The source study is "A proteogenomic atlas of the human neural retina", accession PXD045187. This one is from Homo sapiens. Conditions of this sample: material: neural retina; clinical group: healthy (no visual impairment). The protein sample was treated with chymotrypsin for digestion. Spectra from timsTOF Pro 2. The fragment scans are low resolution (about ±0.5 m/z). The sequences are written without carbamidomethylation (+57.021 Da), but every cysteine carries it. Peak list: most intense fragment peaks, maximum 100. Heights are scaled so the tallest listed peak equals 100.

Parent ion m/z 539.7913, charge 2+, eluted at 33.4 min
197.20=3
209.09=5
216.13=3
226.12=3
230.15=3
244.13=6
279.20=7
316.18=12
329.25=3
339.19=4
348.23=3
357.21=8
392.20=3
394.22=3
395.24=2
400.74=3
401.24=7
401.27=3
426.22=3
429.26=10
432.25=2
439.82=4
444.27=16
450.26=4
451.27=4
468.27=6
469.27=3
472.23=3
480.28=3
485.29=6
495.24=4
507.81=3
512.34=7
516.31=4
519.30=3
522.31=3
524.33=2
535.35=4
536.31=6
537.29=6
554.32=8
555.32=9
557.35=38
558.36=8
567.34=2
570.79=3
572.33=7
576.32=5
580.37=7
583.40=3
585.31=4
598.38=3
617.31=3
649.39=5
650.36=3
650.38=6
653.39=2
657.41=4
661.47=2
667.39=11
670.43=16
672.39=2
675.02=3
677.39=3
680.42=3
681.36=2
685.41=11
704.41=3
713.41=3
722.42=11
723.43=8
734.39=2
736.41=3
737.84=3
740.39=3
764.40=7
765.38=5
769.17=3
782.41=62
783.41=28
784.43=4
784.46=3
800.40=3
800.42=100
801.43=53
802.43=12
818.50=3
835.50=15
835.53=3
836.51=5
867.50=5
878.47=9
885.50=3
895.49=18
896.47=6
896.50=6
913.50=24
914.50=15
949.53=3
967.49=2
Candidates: {"ENLKSLDLF": "very high, 99%"}
Modified residues: none
Elemental formula: C49H79N11O16
Theoretical neutral mass: 1077.5706 Da
Error: -2.4 ppm
Bond coverage: 8 of 8
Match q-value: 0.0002
Order taken from the database: none
Fragment annotation: 279.20: y2; 394.22: y3; 722.42: y6; 835.50: y7; 949.53: y8; 244.13: b2; 357.21: b3; 485.29: b4; 572.33: b5; 685.41: b6; 800.42: b7; 913.50: b8; 576.32: y5-H2O; 704.41: y6-H2O; 818.50: y7-NH3; 226.12: b2-H2O; 339.19: b3-H2O; 468.27: b4-NH3; 554.32: b5-H2O; 555.32: b5-NH3; 667.39: b6-H2O; 782.41: b7-H2O; 895.49: b8-H2O; 216.13: a2; 329.25: a3; 801.43: b7 isotope; 914.50: b8 isotope